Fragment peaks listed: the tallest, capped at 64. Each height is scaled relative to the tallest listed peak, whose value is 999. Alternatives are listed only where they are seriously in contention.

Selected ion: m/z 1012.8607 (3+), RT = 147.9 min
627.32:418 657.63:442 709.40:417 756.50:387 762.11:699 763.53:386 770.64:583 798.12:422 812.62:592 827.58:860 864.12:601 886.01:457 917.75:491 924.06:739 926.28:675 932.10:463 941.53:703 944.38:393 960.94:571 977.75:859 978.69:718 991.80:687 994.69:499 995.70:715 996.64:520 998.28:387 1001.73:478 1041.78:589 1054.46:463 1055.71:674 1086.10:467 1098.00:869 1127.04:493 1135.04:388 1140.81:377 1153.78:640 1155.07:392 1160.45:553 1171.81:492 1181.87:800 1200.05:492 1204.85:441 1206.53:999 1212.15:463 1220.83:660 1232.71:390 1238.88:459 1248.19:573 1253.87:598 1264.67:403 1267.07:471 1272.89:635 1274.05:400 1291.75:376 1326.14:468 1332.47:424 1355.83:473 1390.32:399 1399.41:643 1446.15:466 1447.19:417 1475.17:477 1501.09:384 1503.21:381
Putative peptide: none found
Measured neutral mass: 3035.560 Da

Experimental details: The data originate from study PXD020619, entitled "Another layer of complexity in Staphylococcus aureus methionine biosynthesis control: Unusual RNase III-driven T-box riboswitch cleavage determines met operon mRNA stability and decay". The sample was prepared from Staphylococcus aureus subsp. aureus str. Newman. Conditions of this sample: strain: Newman; material: cells; medium: chemically defined medium without methionine; treatment: methionine addition after methionine deprivation; dose: 10 mM methionine; time: 240 min after methionine addition; method: Orbitrap Elite, label-free. Digest: trypsin. The spectra were recorded with CID fragmentation. Fragment masses are of low resolution, good to about 0.5 m/z.